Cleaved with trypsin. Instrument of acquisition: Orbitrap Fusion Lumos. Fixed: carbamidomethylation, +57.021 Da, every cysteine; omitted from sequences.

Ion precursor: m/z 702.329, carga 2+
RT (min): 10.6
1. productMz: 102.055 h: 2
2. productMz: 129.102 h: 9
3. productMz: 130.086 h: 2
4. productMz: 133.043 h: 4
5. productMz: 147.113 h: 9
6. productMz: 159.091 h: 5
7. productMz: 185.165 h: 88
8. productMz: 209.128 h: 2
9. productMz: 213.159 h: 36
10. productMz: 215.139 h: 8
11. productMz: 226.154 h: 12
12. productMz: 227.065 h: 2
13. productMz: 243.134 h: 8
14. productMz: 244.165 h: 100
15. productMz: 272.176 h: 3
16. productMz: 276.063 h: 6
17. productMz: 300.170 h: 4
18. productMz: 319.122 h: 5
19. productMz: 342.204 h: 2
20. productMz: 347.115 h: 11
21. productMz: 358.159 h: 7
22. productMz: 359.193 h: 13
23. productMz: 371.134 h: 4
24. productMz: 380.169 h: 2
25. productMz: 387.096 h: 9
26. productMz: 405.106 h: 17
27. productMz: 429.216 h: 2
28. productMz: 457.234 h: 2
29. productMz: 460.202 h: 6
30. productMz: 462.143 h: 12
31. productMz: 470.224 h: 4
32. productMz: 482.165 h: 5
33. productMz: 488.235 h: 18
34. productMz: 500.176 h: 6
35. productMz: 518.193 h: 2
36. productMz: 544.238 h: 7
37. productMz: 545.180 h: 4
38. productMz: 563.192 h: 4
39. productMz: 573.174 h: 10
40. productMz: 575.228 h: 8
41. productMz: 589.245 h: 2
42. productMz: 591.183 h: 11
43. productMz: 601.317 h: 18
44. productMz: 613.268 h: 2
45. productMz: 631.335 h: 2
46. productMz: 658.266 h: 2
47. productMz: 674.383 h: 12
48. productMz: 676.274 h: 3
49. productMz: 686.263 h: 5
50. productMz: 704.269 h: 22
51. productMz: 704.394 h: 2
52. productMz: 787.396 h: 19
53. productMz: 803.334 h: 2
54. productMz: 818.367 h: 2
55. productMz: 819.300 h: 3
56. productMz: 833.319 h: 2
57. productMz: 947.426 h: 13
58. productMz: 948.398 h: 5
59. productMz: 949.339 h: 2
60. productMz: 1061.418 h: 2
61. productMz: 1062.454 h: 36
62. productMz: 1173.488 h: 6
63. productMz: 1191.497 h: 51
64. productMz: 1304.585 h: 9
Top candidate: VLEDCWIEDPK (confident)
Modifications: only the fixed ones | Monoisotopic mass: 1402.6439 Da | Intensity explained: 85% | Bond coverage: 10 of 10 | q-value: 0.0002
Peak identities: 147.113 = y1, 244.165 = y2, 359.193 = y3, 488.235 = y4, 601.317 = y5, 787.396 = y6, 947.426 = y7, 1062.454 = y8, 1191.497 = y9, 1304.585 = y10, 213.159 = b2, 342.204 = b3, 457.234 = b4, 803.334 = b6, 129.102 = y1-H2O, 130.086 = y1-NH3, 226.154 = y2-H2O, 470.224 = y4-H2O, 1173.488 = y9-H2O, 185.165 = a2, 215.139 = int LE-CO, 243.134 = int LE, 272.176 = int WI-CO, 276.063 = int DC, 300.170 = int WI, 319.122 = int CW-CO, 347.115 = int CW, 358.159 = int LED, 387.096 = int EDC-H2O, 405.106 = int EDC, 429.216 = int WIE, 460.202 = int CWI, 462.143 = int DCW, 518.193 = int LEDC, 544.238 = int WIED, 575.228 = int DCWI, 589.245 = int CWIE, 591.183 = int EDCW, 102.055 = imm(E), 133.043 = imm(C(cam)), 159.091 = imm(W)